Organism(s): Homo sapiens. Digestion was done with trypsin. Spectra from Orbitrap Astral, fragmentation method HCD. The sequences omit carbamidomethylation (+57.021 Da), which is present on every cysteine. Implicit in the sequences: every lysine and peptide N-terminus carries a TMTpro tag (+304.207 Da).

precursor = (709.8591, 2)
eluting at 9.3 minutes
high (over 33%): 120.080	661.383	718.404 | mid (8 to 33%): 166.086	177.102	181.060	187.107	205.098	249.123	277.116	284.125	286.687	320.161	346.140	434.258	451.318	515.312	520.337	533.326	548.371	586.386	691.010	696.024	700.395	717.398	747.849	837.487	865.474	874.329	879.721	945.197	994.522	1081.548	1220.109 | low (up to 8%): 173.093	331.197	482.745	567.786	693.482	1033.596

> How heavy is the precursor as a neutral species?
1417.704 Da, from (m/z − 1.00728) × 2.

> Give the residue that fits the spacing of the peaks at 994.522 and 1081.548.
The observed gap, 87.026, agrees with the residue mass of serine (S), 87.032.

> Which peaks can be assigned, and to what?
  120.08 imm. F
  166.09 y1
  173.09 int. AT
  177.10 int. GF-CO
  205.10 int. GF
  249.12 y2-H2O
  277.12 int. FE
  320.16 y3-H2O
  434.26 b1
  515.31 b2-H2O
  533.33 b2
  661.38 b3
  700.40 b4-H2O
  718.40 b4
  865.47 b5
  994.52 b6
  1081.55 b7

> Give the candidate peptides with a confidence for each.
{"EVQGFESATF": 0.99}